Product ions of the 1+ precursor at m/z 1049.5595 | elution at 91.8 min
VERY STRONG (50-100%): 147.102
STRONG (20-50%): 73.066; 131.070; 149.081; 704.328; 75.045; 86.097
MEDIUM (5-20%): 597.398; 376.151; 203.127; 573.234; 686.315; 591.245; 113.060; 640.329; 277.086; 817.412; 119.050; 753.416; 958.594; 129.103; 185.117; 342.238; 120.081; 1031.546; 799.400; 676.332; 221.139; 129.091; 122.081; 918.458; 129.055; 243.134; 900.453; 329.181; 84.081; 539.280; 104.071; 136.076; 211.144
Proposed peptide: M(ox)EVGSALLTL, secure
Modified residues: oxidation on M1
Elemental formula: C45H80N10O16S
Theoretical neutral mass: 1048.5474 Da
Cleavages seen: 6 of 9
From protein: Striatin-4 (STRN4, Q9NRL3)
Position in protein: 620-629
Species: Homo sapiens
Neutral mass: 1048.552 Da
Order not shown by the fragments: M1-E2, G4-A6
What each peak is: b(7) = 704.328 | imm L/I = 86.097 | b(3) = 376.151 | b(6)-H2O = 573.234 | b(7)-H2O = 686.315 | b(6) = 591.245 | b(7)-CH4SO = 640.329 | b(2) = 277.086 | b(8) = 817.412 | b(8)-CH4SO = 753.416 | precursor-H2O = 1031.546 | b(8)-H2O = 799.400 | a(7) = 676.332 | b(9) = 918.458 | b(9)-H2O = 900.453 | int(GSAL) = 329.181

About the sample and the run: Material from Homo sapiens was analysed. Sample details: strain: HMy2.C1R transfected with HLA-B*40:02; material: B lymphoblastoid cells; extract: HLA class I-bound peptides (W6/32 immunoaffinity, acid elution). Protease: none. Recorded with HCD fragmentation (instrument: Q Exactive).